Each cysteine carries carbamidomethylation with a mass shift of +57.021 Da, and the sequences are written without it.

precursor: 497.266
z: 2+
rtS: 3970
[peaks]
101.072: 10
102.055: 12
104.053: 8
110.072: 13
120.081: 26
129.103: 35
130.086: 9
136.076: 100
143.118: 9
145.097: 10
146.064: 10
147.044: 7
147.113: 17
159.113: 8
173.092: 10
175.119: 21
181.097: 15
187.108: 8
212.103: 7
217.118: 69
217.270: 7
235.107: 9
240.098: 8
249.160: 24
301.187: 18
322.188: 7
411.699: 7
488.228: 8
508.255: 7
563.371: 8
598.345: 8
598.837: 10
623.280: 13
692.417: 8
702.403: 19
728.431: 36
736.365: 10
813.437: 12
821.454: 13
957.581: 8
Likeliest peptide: YQEAELLK [fairly confident]
Explained intensity: 33%
Cleavages seen: 2 of 7
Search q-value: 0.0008
From protein: Stathmin-4 (STMN4, Q9H169)
Location: 107-114
Protein's organism: Homo sapiens
Peak labels: 147.113 is y_1+, 702.403 is y_6+, 129.103 is y_1-H2O+, 130.086 is y_1-NH3+, 813.437 is y_7-NH3+, 101.072 is imm. Q, 102.055 is imm. E, 136.076 is imm. Y

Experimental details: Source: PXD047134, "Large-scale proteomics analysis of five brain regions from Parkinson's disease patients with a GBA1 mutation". The sample was taken from Homo sapiens. Protein digestion was performed with trypsin. Recorded with HCD fragmentation (instrument: Q Exactive HF).